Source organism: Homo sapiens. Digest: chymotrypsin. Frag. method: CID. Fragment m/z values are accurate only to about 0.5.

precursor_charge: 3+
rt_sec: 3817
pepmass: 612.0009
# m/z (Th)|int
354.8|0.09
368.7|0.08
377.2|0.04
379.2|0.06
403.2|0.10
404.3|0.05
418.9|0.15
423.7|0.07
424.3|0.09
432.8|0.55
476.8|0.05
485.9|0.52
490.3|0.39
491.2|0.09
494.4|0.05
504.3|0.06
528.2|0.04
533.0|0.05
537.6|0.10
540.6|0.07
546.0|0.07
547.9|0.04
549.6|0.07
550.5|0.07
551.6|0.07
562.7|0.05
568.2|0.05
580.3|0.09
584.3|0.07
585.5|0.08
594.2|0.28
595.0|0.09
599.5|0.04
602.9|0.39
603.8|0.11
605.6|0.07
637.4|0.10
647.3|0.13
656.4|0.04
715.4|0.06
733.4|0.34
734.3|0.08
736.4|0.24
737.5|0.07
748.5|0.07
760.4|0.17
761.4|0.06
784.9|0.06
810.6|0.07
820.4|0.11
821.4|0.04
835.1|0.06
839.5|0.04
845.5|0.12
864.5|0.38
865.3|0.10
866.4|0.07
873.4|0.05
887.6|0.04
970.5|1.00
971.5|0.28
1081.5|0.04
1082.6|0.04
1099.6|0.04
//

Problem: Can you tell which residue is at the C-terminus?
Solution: That is phenylalanine (F).

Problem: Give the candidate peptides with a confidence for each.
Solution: APKSPVGVQPILNEHTF
Reliability: almost certain, 99%
Not ruled out: -

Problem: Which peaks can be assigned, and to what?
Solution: 647.3 y5; 760.4 y6 +L; 873.4 y7 +I; 970.5 y8 +P; 485.9 y8(2+); 599.5 y10(2+) +VQ; 580.3 b6; 637.4 b7 +G; 736.4 b8 +V; 368.7 b8(2+); 864.5 b9 +Q; 432.8 b9(2+); 594.2 b12(2+) +PIL; 835.1 b16(2+); 1081.5 y9-NH3; 737.5 b8 isotope; 761.4 y6 isotope; 865.3 b9 isotope; 971.5 y8 isotope

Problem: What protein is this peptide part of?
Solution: Haptoglobin-related protein (HPR, P00739), residues 265 to 281.

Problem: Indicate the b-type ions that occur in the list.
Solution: b6, b7, b8, b9, b12 and b16.

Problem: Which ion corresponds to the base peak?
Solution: m/z 970.5 represents y8, namely the last 8 residues (PILNEHTF), charge 1+.